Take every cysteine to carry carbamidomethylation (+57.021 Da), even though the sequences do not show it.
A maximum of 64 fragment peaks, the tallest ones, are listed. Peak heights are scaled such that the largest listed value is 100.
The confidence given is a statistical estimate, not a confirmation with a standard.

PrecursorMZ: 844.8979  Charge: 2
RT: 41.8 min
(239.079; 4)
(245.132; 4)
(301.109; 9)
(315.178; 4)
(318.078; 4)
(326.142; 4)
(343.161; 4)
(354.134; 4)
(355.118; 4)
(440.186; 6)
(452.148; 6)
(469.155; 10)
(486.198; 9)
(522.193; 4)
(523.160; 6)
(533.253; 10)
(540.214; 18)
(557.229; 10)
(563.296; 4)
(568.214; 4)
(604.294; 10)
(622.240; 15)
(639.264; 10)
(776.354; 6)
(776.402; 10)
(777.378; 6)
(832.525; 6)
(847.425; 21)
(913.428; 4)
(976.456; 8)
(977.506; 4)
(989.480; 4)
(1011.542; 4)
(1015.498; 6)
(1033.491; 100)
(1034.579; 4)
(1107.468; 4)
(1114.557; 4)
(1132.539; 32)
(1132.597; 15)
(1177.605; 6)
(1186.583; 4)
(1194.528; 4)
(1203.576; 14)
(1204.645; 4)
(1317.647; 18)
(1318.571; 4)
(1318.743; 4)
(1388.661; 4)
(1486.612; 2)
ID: ADNANAVGEATAAAEASR
Confidence: 99%
Mods: none
Elemental formula: C66H109N23O29
Calculated mass: 1687.7762 Da
Mass error: +3.0 ppm
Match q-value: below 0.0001
Observed mass: 1687.781 Da
Peak labels: y(11) = 1033.491, y(12) = 1132.539, y(9) = 847.425, b(6)-NH3 = 540.214, y(14) = 1317.647, y(13) = 1203.576, b(7)-NH3 = 639.264, b(6) = 557.229, y(8) = 776.402, y(6) = 604.294, y(5) = 533.253, b(3) = 301.109, b(5) = 486.198, y(10) = 976.456, y(11)-H2O = 1015.498, b(4)-H2O = 354.134, y(3)-H2O = 315.178, internal-AAAE = 343.161, b(4)-NH3 = 355.118, y(12)-H2O = 1114.557, y(13)-NH3 = 1186.583, y(15) = 1388.661

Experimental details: Sampled organism(s): Oncorhynchus mykiss. Experimental condition: material: posterior intestinal mucosa; treatment: mock exposure (sterile tryptic soya broth); time: 3 days post exposure; extract: FASP tryptic digest. Enzymatic digestion was performed using trypsin. Spectra from TripleTOF 5600.